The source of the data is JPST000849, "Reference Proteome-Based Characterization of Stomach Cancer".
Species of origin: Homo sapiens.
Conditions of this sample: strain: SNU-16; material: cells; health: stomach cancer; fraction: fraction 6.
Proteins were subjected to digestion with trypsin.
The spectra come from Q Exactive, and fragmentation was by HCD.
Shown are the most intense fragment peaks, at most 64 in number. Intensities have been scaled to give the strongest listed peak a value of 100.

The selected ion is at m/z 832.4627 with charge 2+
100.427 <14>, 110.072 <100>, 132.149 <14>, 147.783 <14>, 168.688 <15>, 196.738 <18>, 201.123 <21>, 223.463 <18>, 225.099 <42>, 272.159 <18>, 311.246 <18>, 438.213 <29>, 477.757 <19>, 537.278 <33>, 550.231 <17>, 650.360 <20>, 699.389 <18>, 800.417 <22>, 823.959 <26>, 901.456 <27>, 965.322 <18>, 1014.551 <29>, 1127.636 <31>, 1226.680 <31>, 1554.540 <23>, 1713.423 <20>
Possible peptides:
1. HSNVVILTTSNITEK(+8.01), very high, 99%
Mods: a heavy SILAC label on K15
Elemental formula: C65[13C]6H122N18[15N]2O25
Calculated mass: 1662.9032 Da
Bonds covered: 7 of 14
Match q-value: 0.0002
Protein match: Pachytene checkpoint protein 2 homolog (TRIP13, Q15645)
Order not fixed by the main ion series: H1-S2, N3-V4, S10-K15
Peaks accounted for: y6 at 699.389, y7 at 800.417, y8 at 901.456, y9 at 1014.551, y10 at 1127.636, b2 at 225.099, b4 at 438.213, b5 at 537.278, b6 at 650.360, prec-NH3^2 at 823.959, H immonium at 110.072